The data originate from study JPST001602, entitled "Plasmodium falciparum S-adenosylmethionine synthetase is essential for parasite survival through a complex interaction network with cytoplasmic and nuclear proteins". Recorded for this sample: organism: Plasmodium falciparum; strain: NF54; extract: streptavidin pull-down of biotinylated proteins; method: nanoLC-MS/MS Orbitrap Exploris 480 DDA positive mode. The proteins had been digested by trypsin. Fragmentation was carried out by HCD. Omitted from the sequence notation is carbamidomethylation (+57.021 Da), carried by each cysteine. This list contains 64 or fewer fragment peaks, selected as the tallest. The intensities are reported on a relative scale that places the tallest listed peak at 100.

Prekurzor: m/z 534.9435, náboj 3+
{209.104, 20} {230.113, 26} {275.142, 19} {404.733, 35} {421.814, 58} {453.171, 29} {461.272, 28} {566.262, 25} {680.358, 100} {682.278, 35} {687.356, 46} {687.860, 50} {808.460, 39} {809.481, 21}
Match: TQHAEDIKYEQLK
Probability correct: 0.90
Other contenders: none in contention
Modifications: none; Bond coverage: 4 of 12; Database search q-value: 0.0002; Termini: one end was not made by the enzyme
Assigned peaks:
| m/z | ion |
|---|---|
| 209.104 | int. HA |
| 230.113 | b2 |
| 404.733 | y6++ |
| 453.171 | int. HAED |
| 461.272 | y7++ |
| 680.358 | y5 |
| 682.278 | b6 |
| 687.356 | y11++ |
| 687.860 | y11++ iso1 |
| 808.460 | y6 |